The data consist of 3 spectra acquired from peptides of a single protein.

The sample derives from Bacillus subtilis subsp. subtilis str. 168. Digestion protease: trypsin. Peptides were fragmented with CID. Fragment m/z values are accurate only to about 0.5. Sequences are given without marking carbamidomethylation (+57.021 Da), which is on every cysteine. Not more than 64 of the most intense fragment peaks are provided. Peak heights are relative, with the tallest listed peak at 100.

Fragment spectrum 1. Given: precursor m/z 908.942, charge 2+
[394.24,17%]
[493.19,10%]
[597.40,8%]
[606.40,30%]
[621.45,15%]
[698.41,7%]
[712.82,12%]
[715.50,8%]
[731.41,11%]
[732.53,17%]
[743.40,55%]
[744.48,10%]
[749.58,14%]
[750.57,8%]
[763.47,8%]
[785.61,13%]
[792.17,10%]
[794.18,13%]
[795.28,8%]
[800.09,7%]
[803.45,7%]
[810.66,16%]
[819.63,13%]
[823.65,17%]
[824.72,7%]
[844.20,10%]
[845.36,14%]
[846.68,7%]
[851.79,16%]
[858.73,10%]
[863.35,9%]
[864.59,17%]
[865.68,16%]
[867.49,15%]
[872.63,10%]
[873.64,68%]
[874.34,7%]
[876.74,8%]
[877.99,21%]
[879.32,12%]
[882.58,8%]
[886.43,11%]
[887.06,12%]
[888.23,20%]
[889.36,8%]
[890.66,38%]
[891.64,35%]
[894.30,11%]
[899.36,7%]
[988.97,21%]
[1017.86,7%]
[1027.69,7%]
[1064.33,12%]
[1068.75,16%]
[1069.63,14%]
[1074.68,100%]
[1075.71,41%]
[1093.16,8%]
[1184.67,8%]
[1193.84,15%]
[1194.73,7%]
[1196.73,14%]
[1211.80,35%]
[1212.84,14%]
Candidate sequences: {"DYDVIHPLDQPFTEK": "almost certain"}
Marked peaks:
- 394.24: b3+
- 493.19: b4+
- 597.40: y10-H2O++
- 606.40: b5+
- 621.45: y5+
- 715.50: a6+
- 731.41: y6-H2O+
- 732.53: y6-NH3+
- 743.40: b6+
- 744.48: b6+ 13C
- 749.58: y6+
- 750.57: y6+ 13C
- 846.68: y7-H2O+
- 851.79: y14++
- 864.59: y7+
- 1068.75: b9+
- 1069.63: b9+ 13C
- 1074.68: y9+
- 1075.71: y9+ 13C
- 1196.73: b10+
- 1211.80: y10+
- 1212.84: y10+ 13C

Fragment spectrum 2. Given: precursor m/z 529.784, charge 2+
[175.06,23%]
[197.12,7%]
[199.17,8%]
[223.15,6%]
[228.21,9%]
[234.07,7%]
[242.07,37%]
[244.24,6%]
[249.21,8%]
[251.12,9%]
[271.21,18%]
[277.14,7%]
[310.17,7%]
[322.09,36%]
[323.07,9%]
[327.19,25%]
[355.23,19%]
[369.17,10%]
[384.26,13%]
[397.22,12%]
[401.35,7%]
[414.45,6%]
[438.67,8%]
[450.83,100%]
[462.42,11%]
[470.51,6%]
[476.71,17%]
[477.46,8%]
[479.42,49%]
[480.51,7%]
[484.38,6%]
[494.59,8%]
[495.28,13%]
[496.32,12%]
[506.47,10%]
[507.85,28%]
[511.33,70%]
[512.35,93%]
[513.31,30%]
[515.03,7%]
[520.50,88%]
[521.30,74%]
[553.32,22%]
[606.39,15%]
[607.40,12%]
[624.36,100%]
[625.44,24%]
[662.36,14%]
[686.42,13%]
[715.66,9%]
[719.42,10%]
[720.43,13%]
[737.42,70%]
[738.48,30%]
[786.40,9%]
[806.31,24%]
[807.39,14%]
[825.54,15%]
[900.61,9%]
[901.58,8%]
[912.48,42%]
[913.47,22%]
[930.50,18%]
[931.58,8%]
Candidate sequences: {"TGYLARYSK": "almost certain"}
Marked peaks:
- 234.07: y2+
- 277.14: y4++
- 322.09: b3+
- 397.22: y3+
- 450.83: y7++
- 479.42: y8++
- 520.50: precursor-H2O++
- 553.32: y4+
- 606.39: y5-H2O+
- 624.36: y5+
- 625.44: y5+ 13C
- 662.36: b6+
- 719.42: y6-H2O+
- 720.43: y6-NH3+
- 737.42: y6+
- 738.48: y6+ 13C
- 825.54: b7+
- 900.61: y7+
- 912.48: b8+
- 913.47: b8+ 13C

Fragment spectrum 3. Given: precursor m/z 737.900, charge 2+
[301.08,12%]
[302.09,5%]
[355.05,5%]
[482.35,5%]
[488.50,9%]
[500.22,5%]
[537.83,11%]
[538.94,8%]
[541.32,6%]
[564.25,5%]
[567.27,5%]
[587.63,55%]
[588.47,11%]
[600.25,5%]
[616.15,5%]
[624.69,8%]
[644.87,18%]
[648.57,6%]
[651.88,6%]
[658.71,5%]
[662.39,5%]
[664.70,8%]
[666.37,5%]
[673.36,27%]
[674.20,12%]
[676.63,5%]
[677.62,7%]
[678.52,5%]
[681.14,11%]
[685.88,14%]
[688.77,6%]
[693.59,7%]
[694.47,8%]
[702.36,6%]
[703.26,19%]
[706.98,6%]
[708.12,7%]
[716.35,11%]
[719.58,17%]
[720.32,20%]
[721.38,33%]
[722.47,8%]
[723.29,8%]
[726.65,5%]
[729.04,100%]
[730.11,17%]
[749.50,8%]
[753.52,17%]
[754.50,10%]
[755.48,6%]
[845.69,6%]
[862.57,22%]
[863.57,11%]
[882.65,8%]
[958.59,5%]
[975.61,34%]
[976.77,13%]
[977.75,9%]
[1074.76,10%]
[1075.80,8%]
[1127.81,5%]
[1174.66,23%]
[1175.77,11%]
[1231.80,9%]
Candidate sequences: {"EGDVVIIRYEGPK": "almost certain"}
Marked peaks:
- 301.08: y3+
- 482.35: b5-H2O+
- 488.50: y8++
- 500.22: b5+
- 537.83: y9++
- 587.63: y10++
- 644.87: y11++
- 673.36: y12++
- 729.04: precursor-H2O++
- 749.50: y6+
- 862.57: y7+
- 863.57: y7+ 13C
- 882.65: b8+
- 958.59: y8-NH3+
- 975.61: y8+
- 976.77: y8+ 13C
- 1074.76: y9+
- 1075.80: y9+ 13C
- 1174.66: b10+
- 1175.77: b10+ 13C
- 1231.80: b11+

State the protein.
Dihydroxy-acid dehydratase (ilvD, P51785).

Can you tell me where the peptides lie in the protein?
DYDVIHPLDQPFTEK (361-375), EGDVVIIRYEGPK (428-440), TGYLARYSK (537-545).

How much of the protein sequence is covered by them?
That is 37 of 558 residues, so 7%.